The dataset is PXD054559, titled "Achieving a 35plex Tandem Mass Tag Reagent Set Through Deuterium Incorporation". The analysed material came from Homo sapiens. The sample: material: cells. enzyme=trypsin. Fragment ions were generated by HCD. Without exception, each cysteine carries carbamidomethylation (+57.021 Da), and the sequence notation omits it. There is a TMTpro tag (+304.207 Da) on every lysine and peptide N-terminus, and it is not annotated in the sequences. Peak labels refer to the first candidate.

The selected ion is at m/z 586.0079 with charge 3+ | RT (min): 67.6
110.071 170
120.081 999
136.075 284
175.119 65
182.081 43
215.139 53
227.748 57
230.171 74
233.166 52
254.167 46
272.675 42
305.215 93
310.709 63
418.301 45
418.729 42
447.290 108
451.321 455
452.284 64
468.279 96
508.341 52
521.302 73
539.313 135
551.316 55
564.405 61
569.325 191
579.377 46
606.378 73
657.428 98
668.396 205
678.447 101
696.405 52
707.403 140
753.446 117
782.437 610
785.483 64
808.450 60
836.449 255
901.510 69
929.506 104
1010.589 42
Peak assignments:
120.081 immonium F
305.215 tag ion
451.321 y1
452.284 b1
521.302 b2-H2O
539.313 b2
564.405 y2
678.447 y3
707.403 b4
808.450 a5
836.449 b5
Putative peptide: FSPAEIENIK (almost certain, 99%)
Precursor mass error: -2.6 ppm
Explained intensity: 45%
Backbone bonds with an ion: 7 of 9
Source protein: Intraflagellar transport-associated protein (IFTAP, Q86VG3)
Position in protein: 192-201
Protein's organism: Homo sapiens
Neutral mass: 1755.002 Da
Residues whose order the peaks leave open: P3-A4, I6-E7